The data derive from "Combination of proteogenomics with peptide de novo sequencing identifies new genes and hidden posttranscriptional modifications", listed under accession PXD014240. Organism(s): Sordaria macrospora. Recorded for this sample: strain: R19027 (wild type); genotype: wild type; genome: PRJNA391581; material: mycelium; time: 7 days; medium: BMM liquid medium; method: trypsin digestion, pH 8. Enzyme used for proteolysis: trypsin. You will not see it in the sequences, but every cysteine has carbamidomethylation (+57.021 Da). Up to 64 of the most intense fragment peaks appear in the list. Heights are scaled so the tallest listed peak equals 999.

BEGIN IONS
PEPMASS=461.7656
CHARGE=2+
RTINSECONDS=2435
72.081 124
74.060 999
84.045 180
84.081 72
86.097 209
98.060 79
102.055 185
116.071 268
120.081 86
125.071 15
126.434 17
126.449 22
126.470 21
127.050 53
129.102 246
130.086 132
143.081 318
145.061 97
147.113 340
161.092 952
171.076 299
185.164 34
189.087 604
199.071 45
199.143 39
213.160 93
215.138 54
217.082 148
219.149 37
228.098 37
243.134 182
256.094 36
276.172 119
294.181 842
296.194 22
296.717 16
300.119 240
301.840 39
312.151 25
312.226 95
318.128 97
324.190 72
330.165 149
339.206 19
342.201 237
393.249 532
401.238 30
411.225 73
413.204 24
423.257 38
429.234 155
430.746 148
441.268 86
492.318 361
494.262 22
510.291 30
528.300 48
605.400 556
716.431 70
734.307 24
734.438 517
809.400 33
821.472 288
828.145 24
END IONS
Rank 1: TSELVVFK
Posterior probability: 99%
Chemical formula: C43H71N9O13
Calculated mass: 921.5171 Da
Explained intensity: 86%
Organism: Sordaria macrospora
Fragment ions: 147.113 y1, 294.181 y2, 393.249 y3, 492.318 y4, 605.400 y5, 734.438 y6, 821.472 y7, 189.087 b2, 318.128 b3, 129.102 y1-H2O, 130.086 y1-NH3, 276.172 y2-H2O, 716.431 y6-H2O, 171.076 b2-H2O, 300.119 b3-H2O, 413.204 b4-H2O, 74.060 a1, 161.092 a2, 185.164 internal-LV-CO, 199.071 internal-SE-H2O, 199.143 internal-VV, 213.160 internal-LV, 215.138 internal-EL-CO, 217.082 internal-SE, 243.134 internal-EL, 312.226 internal-LVV, 324.190 internal-ELV-H2O, 330.165 internal-SEL, 342.201 internal-ELV, 429.234 internal-SELV, 441.268 internal-ELVV, 72.081 V immonium, 84.045 E-H2O immonium, 84.081 K-NH3 immonium, 86.097 L/I immonium, 102.055 E immonium, 120.081 F immonium